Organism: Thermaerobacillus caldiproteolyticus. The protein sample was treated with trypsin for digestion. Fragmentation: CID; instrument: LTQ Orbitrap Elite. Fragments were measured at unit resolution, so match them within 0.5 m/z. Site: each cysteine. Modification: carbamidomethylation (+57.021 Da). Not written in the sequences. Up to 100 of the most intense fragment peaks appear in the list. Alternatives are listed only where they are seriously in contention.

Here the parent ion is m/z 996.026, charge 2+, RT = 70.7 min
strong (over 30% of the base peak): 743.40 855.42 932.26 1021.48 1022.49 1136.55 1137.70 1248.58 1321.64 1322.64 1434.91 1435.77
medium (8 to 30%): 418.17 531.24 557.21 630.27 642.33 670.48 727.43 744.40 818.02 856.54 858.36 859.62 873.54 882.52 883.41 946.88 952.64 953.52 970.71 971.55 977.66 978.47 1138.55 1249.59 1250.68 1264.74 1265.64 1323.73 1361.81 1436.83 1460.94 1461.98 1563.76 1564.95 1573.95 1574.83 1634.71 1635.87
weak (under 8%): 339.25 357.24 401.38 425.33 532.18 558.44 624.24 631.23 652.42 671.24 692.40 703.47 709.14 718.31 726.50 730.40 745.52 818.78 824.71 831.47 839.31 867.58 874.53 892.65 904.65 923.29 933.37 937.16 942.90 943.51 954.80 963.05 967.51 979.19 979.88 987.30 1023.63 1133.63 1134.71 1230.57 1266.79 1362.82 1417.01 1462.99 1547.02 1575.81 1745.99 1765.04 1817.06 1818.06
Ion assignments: 418.17 = y4; 531.24 = y5; 630.27 = y6; 743.40 = y7; 858.36 = y8; 1021.48 = y9; 1136.55 = y10; 1264.74 = y11; 1321.64 = y12; 1434.91 = y13; 1563.76 = y14; 1634.71 = y15; 818.02 = y15^2+; 882.52 = y16^2+; 932.26 = y17^2+; 357.24 = b3; 557.21 = b5; 670.48 = b6; 727.43 = b7; 855.42 = b8; 1133.63 = b10; 1248.58 = b11; 1573.95 = b14; 873.54 = y16-H2O^2+; 339.25 = b3-H2O; 1230.57 = b11-H2O; 642.33 = a6; 532.18 = y5 iso1; 631.23 = y6 iso1; 744.40 = y7 iso1; 856.54 = b8 iso1; 1022.49 = y9 iso1; 1137.70 = y10 iso1; 1249.59 = b11 iso1; 1265.64 = y11 iso1; 1322.64 = y12 iso1; 1435.77 = y13 iso1; 1564.95 = y14 iso1; 1574.83 = b14 iso1; 1635.87 = y15 iso1
Putative peptide: KVEAELGKDYDLVIGGER
Confidence in the match: near certain
Competing matches: nothing close
Mods: none
Theoretical neutral mass: 1990.0371 Da
Intensity explained: 71%
Cleavages seen: 14 of 17
Precursor neutral mass: 1990.037 Da